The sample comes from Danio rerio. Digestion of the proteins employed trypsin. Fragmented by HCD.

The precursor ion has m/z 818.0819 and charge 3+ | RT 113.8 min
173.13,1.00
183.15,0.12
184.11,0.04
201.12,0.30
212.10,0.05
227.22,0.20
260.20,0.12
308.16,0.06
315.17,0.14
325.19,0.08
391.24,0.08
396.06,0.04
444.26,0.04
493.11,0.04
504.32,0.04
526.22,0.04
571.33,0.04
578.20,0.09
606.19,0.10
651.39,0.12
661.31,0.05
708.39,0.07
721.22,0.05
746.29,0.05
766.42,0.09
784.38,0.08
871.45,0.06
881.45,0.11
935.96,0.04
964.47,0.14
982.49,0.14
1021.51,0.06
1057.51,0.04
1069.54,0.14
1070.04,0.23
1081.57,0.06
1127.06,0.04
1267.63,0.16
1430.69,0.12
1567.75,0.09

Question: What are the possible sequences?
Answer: SINPLGGFVHYGEVTN[Deamidated]DFLMLK
Confidence in the match: 99%

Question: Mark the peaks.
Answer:
a2	173.13
b2	201.12
y19++ isotope	1070.04
y11	1267.63
y8	982.49
y17++	964.47
b3	315.17
y19++	1069.54
y2	260.20
y5	651.39
y12	1430.69
y7	881.45
y13	1567.75
y6	766.42
y3	391.24
y13++	784.38
internal-INP	325.19
y9	1081.57
internal-NP	212.10
y4	504.32
internal-PLGGFV	571.33
y16++	935.96
internal-NP-CO	184.11

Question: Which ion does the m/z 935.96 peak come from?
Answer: m/z 935.96 represents y16++, namely the last 16 residues (GFVHYGEVTNDFLMLK), charge 2+.

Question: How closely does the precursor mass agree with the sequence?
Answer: Calculated m/z: 818.0788; error: +3.8 ppm.

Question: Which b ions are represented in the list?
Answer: b2 and b3.

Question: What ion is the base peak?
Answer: m/z 173.13, ion a2, the first 2 residues (SI), charge 1+, minus CO.